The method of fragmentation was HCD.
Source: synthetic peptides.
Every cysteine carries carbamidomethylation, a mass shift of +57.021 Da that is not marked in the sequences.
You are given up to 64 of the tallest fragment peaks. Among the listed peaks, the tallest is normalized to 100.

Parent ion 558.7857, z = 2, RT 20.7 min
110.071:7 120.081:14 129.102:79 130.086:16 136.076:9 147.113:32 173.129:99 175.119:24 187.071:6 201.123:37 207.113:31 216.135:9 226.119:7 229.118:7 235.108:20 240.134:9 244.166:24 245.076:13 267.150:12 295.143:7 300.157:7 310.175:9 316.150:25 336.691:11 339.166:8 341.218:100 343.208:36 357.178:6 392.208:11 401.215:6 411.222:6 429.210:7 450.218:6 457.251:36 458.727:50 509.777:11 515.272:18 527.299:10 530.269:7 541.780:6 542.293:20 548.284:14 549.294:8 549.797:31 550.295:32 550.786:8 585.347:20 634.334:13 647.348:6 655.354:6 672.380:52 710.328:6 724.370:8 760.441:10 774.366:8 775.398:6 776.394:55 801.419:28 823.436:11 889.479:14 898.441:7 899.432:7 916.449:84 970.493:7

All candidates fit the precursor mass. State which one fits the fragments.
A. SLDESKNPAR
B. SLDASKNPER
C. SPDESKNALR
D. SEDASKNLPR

A = SLDESKNPAR. Matched b and y fragment ions: 14 for A, 8 for B, 2 for C and 2 for D.

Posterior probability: 99%
Matched peaks: a2 at 173.129, y1 at 175.119, b2 at 201.123, int(SK) at 216.135, int(LD) at 229.118, int(DE) at 245.076, b3 at 316.150, y6++ at 336.691, y3 at 343.208, y7-H2O++ at 392.208, y7++ at 401.215, y8-NH3++ at 450.218, y4 at 457.251, y8++ at 458.727, y9++ at 515.272, y5 at 585.347, y6-NH3 at 655.354, y6 at 672.380, b7 at 774.366, y7 at 801.419, y8-H2O at 898.441, y8 at 916.449